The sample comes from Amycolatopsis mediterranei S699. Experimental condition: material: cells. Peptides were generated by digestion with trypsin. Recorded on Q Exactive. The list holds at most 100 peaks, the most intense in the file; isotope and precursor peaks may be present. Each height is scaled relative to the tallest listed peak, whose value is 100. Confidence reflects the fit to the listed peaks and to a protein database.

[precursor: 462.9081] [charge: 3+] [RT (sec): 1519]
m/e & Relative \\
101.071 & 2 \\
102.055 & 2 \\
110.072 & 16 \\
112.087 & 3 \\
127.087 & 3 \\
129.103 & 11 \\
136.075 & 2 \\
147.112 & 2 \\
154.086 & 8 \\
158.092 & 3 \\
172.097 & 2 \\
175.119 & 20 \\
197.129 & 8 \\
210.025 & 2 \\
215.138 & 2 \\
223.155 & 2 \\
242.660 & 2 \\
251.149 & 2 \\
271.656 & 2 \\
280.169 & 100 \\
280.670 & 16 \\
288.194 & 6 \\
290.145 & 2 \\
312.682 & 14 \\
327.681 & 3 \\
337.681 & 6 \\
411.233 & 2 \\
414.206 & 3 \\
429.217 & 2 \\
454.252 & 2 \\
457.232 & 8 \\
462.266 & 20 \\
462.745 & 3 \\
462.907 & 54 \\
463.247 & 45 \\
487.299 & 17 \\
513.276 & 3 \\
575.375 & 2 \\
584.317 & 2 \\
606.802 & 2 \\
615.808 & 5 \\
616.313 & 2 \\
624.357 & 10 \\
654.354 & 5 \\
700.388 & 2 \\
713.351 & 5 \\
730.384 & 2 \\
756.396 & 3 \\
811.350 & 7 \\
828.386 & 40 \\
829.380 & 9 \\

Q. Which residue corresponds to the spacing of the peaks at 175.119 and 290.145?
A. The residue matching the gap of 115.026 is aspartate (D), residue mass 115.027.

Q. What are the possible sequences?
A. REQVAEDIRDR [0.99]

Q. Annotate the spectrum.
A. y1 (175.119); y2 (290.145); y4^2 (280.169); y5^2 (337.681); y10^2 (615.808); b3 (414.206); b4 (513.276); b5 (584.317); b6 (713.351); b7 (828.386); b10^2 (606.802); y1-NH3 (158.092); y3-NH3 (429.217); y4-NH3^2 (271.656); b7-NH3 (811.350); parent-NH3^3 (457.232); parent^3 (462.907); imm(Q) (101.071); imm(E) (102.055); imm(R-NH3) (112.087); y4^2+i (280.670); y10^2+i (616.313)

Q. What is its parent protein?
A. Glycerol-3-phosphate dehydrogenase [NAD(P)+] (gpsA, A0A9R0NT76), residues 37 to 47.

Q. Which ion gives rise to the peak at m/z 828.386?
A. m/z 828.386 is identified as b7, representing the first 7 residues (REQVAED), charge 1+.

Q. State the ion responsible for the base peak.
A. m/z 280.169 represents y4^2, namely the last 4 residues (IRDR), charge 2+.